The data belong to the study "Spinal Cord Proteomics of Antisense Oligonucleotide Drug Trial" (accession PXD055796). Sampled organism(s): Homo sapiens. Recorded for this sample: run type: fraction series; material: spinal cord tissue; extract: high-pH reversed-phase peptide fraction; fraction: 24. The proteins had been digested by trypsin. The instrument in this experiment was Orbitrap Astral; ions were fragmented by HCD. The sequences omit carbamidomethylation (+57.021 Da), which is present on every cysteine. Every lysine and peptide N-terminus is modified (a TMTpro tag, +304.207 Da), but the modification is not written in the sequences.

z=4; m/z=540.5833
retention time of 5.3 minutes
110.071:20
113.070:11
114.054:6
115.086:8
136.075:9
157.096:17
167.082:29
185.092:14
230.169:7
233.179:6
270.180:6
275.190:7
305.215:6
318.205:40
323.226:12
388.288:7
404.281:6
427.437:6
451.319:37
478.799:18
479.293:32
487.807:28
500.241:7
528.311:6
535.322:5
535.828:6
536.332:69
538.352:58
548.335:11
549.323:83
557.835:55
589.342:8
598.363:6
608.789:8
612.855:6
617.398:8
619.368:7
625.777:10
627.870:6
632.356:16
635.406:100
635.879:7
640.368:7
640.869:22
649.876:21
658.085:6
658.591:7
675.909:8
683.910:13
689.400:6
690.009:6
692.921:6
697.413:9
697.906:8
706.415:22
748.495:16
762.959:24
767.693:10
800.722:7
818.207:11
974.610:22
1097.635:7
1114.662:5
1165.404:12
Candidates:
1) RPAVASAR(cit)PSILPSK, 0.90
Modifications: citrullination on R8; Formula: C84[13C]14H169N23[15N]4O26; Precursor error: -2.0 ppm; Matched intensity: 64%; Backbone bonds with an ion: 7 of 14; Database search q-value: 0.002; Protein: Microtubule-associated protein 4 (MAP4, P27816); Residues: 755-769; Protein's organism: Homo sapiens; Precursor neutral mass: 2158.304 Da; Residues whose order the peaks leave open: R1-A7, P9-S10
Marked peaks:
ion	m/z
PS-CO internal	157.096
PS-H2O internal	167.082
PS internal	185.092
tag ion	305.215
y3++	318.205
y1+	451.319
b7++	479.293
precursor-NH3++++	536.332
y2+	538.352
b8-NH3++	549.323
b8++	557.835
y3-H2O+	617.398
y3+	635.406
b10-H2O++	640.869
b10++	649.876
b11-H2O++	697.413
b11-NH3++	697.906
b11++	706.415
y4+	748.495
b12++	762.959
b8-NH3+	1097.635
b8+	1114.662